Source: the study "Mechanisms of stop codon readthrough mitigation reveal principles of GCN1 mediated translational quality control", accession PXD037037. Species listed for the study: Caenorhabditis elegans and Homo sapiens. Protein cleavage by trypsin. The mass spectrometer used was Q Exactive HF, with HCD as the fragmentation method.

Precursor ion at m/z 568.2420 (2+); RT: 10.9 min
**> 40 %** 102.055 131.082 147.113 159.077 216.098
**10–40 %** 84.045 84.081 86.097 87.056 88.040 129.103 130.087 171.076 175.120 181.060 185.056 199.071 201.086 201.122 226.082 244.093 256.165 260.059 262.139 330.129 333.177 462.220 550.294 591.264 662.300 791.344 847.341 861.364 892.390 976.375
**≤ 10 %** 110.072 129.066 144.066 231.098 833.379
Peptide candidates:
#1 NETEAEEADK | high, 99%
PTMs: none
Formula: C44H70N12O23
Monoisotopic mass: 1134.4677 Da
Precursor mass error: +1.6 ppm
Matched intensity: 61%
Protein: Uncharacterized protein T28D9.1 (T28D9.1, Q10020)
Neutral mass: 1134.469 Da
Peak assignments:
  147.113 y1
  262.139 y2
  333.177 y3
  462.220 y4
  591.264 y5
  662.300 y6
  791.344 y7
  892.390 y8
  244.093 b2
  129.103 y1-H2O
  130.087 y1-NH3
  226.082 b2-H2O
  87.056 a1
  216.098 a2
  201.086 EA internal
  231.098 ET internal
  330.129 EAE internal
  84.045 imm. E-H2O
  84.081 imm. K-NH3
  88.040 imm. D
  102.055 imm. E